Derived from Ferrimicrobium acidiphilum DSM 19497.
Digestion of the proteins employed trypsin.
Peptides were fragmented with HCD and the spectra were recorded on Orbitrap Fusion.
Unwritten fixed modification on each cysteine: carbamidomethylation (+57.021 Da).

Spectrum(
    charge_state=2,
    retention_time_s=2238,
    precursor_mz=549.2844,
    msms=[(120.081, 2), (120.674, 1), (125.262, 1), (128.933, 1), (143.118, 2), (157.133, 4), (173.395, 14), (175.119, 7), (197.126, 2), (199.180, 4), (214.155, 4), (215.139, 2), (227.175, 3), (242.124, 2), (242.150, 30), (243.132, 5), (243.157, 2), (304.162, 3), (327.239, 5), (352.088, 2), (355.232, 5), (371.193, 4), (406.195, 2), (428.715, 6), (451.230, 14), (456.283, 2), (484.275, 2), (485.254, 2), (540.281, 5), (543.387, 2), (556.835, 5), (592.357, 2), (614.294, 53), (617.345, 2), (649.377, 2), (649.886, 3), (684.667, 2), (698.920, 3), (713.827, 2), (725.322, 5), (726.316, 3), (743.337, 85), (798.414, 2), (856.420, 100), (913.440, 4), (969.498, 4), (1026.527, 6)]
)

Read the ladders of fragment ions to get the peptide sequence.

A precursor at m/z 549.2844 with charge 2+ means a neutral mass of 1096.554 Da.

y ladder from the C-terminus, baseline water + proton = 19.018:
y1 175.119: +156.101 = R
y2 304.162: +129.043 = E
y3 451.230: +147.068 = F
y4 614.294: +163.064 = Y
y5 743.337: +129.043 = E
y6 856.420: +113.083 = L/I
y7 969.498: +113.078 = L/I
y8 1026.527: +57.029 = G
Beyond the last y ion, up to the whole peptide (MH+): 71.03 = A

b ions: N-terminus first, starting mass one proton (1.007):
b ion 242.150: +241.143 = tentatively L/I + Q, order unknown
b ion 355.232: +113.082 = L/I
b ion 484.275: +129.043 = E

Result: AGILEYFER, 1096.555 Da (calculated). The steps do not tell L from I, so the letters chosen there are not shown by the ladders.

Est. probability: 0.99
Peak identities:
120.08 → imm(F)
175.12 → y1
199.18 → internal-IL-CO
214.16 → a3
215.14 → internal-LE-CO
227.18 → internal-IL
242.15 → b3
243.13 → internal-LE
304.16 → y2
327.24 → a4
355.23 → b4
406.20 → internal-LEY
428.72 → y6²⁺
451.23 → y3
456.28 → a5
484.28 → b5
485.25 → y7²⁺
540.28 → p-H2O²⁺
614.29 → y4
725.32 → y5-H2O
726.32 → y5-NH3
743.34 → y5
856.42 → y6
969.50 → y7
1026.53 → y8